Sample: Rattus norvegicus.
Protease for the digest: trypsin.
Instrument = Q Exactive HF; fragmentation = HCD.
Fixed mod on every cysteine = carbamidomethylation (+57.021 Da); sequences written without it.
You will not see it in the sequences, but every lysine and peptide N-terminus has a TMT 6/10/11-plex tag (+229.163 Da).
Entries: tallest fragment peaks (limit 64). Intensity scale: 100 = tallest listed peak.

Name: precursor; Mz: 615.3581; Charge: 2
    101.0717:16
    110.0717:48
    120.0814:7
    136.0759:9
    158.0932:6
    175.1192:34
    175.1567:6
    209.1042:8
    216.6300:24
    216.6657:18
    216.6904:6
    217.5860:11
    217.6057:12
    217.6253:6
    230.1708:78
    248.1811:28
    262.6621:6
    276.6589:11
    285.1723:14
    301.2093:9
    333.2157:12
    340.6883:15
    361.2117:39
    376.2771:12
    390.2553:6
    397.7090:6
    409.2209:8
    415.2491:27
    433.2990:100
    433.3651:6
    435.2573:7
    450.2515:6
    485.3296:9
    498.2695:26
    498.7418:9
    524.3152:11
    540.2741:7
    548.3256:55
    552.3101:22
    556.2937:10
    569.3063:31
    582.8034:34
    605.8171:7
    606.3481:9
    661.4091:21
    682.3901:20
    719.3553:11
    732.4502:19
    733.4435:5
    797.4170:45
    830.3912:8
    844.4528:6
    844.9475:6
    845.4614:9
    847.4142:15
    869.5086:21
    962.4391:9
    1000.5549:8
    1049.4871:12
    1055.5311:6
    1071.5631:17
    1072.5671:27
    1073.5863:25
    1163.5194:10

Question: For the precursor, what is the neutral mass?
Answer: 1228.702 Da, calculated as (m/z − 1.00728) × 2.

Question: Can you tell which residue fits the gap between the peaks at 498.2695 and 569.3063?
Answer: Gap of 71.0368 observed, consistent with residue mass 71.0371 for alanine (A).

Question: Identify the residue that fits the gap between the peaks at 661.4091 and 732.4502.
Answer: Here the gap is 71.0411, a match for alanine (A) with its residue mass of 71.0371.

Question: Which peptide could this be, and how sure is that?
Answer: MHAEGVK 90%

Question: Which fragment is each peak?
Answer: 230.1708 is cleaved tag, 110.0717 is imm. H, 361.2117 is b1, 569.3063 is b3, 498.2695 is b2, 661.4091 is y4, 869.5086 is y6, 732.4502 is y5, 333.2157 is a1, 376.2771 is y1, 606.3481 is precursor-H2O++, 435.2573 is y6++

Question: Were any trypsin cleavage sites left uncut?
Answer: No, none.

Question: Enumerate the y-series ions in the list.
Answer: y1, y4, y5 and y6.